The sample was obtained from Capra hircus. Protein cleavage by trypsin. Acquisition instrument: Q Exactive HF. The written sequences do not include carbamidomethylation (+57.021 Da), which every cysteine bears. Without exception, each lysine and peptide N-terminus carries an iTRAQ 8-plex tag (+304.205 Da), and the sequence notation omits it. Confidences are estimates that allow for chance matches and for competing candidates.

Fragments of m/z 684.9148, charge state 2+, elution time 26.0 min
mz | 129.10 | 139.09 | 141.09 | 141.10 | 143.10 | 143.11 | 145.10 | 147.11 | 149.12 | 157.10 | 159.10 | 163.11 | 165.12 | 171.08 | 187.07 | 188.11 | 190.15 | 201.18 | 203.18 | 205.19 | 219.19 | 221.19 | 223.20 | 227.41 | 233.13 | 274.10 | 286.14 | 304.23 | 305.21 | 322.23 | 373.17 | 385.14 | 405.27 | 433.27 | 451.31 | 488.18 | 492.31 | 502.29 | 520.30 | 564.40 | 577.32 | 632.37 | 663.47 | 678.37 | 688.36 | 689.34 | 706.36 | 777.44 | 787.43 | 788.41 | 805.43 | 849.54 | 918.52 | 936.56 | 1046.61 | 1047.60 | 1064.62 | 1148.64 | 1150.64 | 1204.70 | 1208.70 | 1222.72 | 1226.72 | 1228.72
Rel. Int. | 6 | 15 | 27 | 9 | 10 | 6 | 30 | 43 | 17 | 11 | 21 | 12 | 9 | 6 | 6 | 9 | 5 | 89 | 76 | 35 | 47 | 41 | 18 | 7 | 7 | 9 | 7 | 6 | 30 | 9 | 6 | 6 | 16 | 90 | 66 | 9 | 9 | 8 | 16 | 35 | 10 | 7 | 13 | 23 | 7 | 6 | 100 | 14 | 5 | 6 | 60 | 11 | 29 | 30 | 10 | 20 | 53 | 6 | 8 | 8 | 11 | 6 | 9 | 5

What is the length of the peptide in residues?
Length: 7 residues.

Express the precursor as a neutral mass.
That works out to 1367.815 Da: (m/z − 1.00728) × 2.

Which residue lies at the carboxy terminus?
Lysine, written K.

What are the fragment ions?
706.36 b4 | 433.27 b1 | 451.31 y1 | 805.43 b5 | 564.40 y2 | 305.21 cleaved tag | 936.56 y6 | 918.52 b6 | 678.37 a4 | 405.27 a1 | 520.30 b2 | 777.44 a5 | 663.47 y3 | 849.54 y5 | 577.32 b3 | 492.31 a2 | 274.10 internal SGE | 502.29 b2-H2O | 286.14 internal GEV | 688.36 b4-H2O | 373.17 internal SGEV | 689.34 b4-NH3 | 788.41 b5-NH3 | 787.43 b5-H2O

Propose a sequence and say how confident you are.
{"QSGEVLK": "99%"}

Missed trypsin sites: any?
No missed cleavages.

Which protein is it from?
Arginine--tRNA ligase, cytoplasmic (RARS1, A0A452FHC1), residues 623 to 629.

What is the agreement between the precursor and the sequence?
The theoretical value, m/z 684.9190, yields a relative error of -6.1 ppm.